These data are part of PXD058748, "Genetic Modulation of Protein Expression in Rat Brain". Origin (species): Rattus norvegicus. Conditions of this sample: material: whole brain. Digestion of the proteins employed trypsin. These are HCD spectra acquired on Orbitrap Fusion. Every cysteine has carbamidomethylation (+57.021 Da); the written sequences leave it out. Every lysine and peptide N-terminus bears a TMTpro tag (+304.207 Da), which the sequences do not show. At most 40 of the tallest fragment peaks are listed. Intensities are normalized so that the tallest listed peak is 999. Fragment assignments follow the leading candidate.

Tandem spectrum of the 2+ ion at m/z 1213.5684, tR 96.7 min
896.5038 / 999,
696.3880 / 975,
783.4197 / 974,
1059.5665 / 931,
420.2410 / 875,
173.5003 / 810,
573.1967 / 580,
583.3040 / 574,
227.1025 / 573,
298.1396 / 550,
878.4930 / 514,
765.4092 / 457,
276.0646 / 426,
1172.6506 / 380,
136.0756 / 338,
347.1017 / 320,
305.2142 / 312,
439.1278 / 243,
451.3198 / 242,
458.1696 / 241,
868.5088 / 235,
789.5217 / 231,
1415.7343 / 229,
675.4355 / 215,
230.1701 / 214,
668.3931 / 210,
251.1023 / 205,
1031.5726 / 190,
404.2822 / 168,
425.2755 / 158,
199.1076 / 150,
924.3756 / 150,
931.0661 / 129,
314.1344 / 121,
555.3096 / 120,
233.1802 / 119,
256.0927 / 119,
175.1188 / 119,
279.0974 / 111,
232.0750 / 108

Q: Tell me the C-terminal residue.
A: Residue: leucine or isoleucine (L/I).

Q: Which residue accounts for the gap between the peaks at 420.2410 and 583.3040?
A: A residue mass of 163.0633, that of tyrosine (Y), matches the observed gap of 163.0630.

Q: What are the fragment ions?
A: [(136.08, "imm(Y)"), (199.11, "PE-CO internal"), (227.10, "PE internal"), (232.08, "AC internal"), (251.10, "DY-CO internal"), (276.06, "CD internal"), (279.10, "DY internal"), (298.14, "PEA internal"), (305.21, "cleaved tag"), (314.13, "SPE internal"), (347.10, "ACD internal"), (420.24, "b1"), (439.13, "CDY internal"), (458.17, "PEAC internal"), (555.31, "a2"), (573.20, "PEACD internal"), (583.30, "b2"), (668.39, "a3"), (696.39, "b3"), (765.41, "b4-H2O"), (783.42, "b4"), (868.51, "a5"), (878.49, "b5-H2O"), (896.50, "b5"), (924.38, "y8"), (1031.57, "a6"), (1059.57, "b6"), (1172.65, "b7"), (1415.73, "b9")]

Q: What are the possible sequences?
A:
#1 DYLSLYLQDSPEACDYGL: firm, 99%